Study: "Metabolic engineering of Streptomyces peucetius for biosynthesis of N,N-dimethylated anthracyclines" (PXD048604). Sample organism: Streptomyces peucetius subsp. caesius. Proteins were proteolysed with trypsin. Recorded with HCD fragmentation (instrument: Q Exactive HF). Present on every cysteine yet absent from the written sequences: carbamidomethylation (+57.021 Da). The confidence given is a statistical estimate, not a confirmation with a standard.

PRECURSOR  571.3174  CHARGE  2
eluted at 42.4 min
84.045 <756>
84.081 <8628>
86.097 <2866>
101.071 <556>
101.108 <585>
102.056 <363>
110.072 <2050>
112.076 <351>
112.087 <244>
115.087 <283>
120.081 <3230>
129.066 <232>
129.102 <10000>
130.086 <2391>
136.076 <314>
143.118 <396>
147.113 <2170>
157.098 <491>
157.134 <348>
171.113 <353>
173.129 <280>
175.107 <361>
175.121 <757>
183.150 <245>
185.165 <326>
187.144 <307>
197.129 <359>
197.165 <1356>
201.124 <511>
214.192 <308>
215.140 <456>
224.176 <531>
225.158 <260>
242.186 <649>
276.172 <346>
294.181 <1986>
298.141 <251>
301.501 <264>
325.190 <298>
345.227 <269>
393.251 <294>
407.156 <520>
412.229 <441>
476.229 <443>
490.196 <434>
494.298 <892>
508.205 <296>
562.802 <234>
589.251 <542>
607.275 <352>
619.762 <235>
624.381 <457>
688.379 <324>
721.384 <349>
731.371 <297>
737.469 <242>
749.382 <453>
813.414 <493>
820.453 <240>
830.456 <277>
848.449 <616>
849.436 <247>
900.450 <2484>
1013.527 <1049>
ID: KLSGFDTVFK - 99%
PTMs: none
Elemental formula: C54H84N12O15
Theoretical neutral mass: 1140.6179 Da
Mass error: +2.0 ppm
Share of listed intensity explained: 71%
Backbone bonds with an ion: 7 of 9
Residues whose order the peaks leave open: G4-D6
Assignments: Imm-K-NH3 at 84.081, Imm-L/I at 86.097, a1 at 101.108, Imm-F at 120.081, y1-H2O at 129.102, y1-NH3 at 130.086, y1 at 147.113, a2 at 214.192, b2-H2O at 224.176, b2-NH3 at 225.158, b2 at 242.186, y2-H2O at 276.172, y2 at 294.181, y3 at 393.251, internal-SGFD at 407.156, y4 at 494.298, prec-NH3 2+ at 562.802, a7 at 721.384, b7-H2O at 731.371, b7 at 749.382, y7 at 813.414, a8 at 820.453, b8 at 848.449, y8 at 900.450, y9 at 1013.527